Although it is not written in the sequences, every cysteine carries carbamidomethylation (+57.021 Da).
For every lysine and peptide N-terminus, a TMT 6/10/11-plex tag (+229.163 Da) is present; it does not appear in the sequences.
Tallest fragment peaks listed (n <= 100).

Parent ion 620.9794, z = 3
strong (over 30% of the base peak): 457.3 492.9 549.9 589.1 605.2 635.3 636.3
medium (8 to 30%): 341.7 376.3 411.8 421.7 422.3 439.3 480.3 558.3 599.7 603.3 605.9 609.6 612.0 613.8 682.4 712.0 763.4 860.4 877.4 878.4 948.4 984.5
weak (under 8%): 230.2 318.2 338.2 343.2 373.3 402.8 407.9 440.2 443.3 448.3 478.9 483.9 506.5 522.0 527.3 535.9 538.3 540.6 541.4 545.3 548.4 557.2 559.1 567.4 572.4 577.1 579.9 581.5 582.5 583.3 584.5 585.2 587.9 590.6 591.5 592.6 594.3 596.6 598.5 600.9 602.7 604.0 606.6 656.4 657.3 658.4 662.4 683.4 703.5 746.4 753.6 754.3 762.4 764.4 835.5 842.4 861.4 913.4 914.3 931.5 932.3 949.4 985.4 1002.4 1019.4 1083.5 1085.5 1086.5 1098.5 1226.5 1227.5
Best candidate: IHSDCAANQPVTYR
Certainty: 99%
Modifications: only the fixed ones; Monoisotopic mass: 1859.9151 Da; Bonds covered: 12 of 13; Precursor neutral mass: 1859.916 Da; Residues the ladder does not order: Y13-R14
Peak assignments: 338.2 (y2+) | 538.3 (y4+) | 635.3 (y5+) | 763.4 (y6+) | 877.4 (y7+) | 948.4 (y8+) | 343.2 (b1+) | 480.3 (b2+) | 567.4 (b3+) | 682.4 (b4+) | 341.7 (b4++) | 842.4 (b5+) | 421.7 (b5++) | 913.4 (b6+) | 457.3 (b6++) | 984.5 (b7+) | 492.9 (b7++) | 1098.5 (b8+) | 549.9 (b8++) | 1226.5 (b9+) | 613.8 (b9++) | 712.0 (b11++) | 762.4 (b12++) | 746.4 (y6-NH3+) | 860.4 (y7-NH3+) | 439.3 (y3+ or y7++) | 605.2 (b9-H2O++ or b9-NH3++) | 636.3 (y5+ iso1) | 683.4 (b4+ iso1) | 764.4 (y6+ iso1) | 861.4 (y7-NH3+ iso1) | 878.4 (y7+ iso1) | 914.3 (b6+ iso1) | 949.4 (y8+ iso1) | 985.4 (b7+ iso1) | 1227.5 (b9+ iso1)

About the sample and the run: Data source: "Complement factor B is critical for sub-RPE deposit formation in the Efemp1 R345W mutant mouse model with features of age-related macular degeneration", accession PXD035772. In terms of species, the sample is from Mus musculus. The digesting enzyme was trypsin. How were the spectra acquired? On Orbitrap Fusion Lumos, using CID. Fragment tolerance: 0.5 m/z.